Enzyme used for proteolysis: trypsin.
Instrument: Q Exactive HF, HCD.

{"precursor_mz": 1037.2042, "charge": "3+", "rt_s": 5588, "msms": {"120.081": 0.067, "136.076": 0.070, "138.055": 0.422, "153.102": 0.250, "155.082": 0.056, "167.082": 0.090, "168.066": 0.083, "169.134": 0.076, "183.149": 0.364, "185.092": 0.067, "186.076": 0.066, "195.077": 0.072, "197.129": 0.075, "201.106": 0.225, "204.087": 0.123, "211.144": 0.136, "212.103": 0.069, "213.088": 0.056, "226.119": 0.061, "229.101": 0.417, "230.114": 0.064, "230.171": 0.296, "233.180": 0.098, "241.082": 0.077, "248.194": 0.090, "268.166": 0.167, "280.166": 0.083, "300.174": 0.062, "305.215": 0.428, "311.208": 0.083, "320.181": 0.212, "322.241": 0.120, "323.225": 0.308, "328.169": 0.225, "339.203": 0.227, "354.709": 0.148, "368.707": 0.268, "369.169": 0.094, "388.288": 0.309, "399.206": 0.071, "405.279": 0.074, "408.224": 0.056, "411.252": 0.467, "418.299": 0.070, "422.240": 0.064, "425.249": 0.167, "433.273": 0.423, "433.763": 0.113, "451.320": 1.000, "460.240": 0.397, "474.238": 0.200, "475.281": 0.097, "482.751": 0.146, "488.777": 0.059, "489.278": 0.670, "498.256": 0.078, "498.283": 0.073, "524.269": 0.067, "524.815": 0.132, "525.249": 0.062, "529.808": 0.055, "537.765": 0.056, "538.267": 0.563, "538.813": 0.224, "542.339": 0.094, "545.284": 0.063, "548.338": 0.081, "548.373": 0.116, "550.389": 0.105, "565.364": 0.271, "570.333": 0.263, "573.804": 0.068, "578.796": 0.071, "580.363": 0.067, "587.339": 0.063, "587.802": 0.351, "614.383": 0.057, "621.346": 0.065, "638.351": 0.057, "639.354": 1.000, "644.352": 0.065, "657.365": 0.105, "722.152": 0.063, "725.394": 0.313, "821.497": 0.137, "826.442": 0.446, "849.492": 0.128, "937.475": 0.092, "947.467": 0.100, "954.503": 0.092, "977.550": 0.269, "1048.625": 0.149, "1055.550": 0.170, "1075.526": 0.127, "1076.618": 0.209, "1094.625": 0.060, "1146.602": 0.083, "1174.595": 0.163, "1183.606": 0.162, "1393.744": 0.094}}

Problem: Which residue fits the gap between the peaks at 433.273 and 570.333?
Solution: Measured gap 137.060 versus residue mass 137.059: a match to histidine (H).

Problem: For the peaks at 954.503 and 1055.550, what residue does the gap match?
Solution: Gap 101.047: threonine (T), residue mass 101.048.

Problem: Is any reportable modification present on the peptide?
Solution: Yep: a TMTpro tag on the N-terminus, phosphorylation on S3, carbamidomethylation on C21 and a TMTpro tag on K23.

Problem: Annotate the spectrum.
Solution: 451.320: y1, 565.364: y2, 725.394: y3, 826.442: y4, 954.503: y5, 1055.550: y6, 1183.606: y8, 1393.744: y10, 433.273: b1, 570.333: b2, 369.169: b3(2+), 947.467: b5, 474.238: b5(2+), 1075.526: b6, 538.267: b6(2+), 1174.595: b7, 587.802: b7(2+), 548.338: y2-NH3, 937.475: y5-NH3, 639.354: b3-H3PO4, 320.181: b3-H3PO4(2+), 368.707: b4-H3PO4(2+), 849.492: b5-H3PO4, 425.249: b5-H3PO4(2+), 977.550: b6-H3PO4, 489.278: b6-H3PO4(2+), 1076.618: b7-H3PO4, 538.813: b7-H3PO4(2+), 578.796: b7-H2O(2+), 587.339: b8-H3PO4(2+), 405.279: a1, 542.339: a2, 1146.602: a7, 167.082: int(SP-H2O), 169.134: int(VP-CO), 183.149: int(PI-CO), 185.092: int(SP), 197.129: int(VP), 201.106: int(PM-CO), 211.144: int(PI), 212.103: int(TQ-H2O), 229.101: int(PM), 230.114: int(TQ), 268.166: int(PLG), 328.169: int(VPM), 339.203: int(PIQ), 399.206: int(PMVA), 305.215: intact tag

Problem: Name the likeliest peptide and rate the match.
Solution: (+304.21)-QHS(+79.97)PIQVPMVAGSPLGATQTC(+57.02)NK(+304.21) (confidence 0.99)

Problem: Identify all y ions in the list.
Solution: y1, y2, y3, y4, y5, y6, y8 and y10.

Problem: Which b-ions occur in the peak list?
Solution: b1, b2, b3, b5, b6 and b7.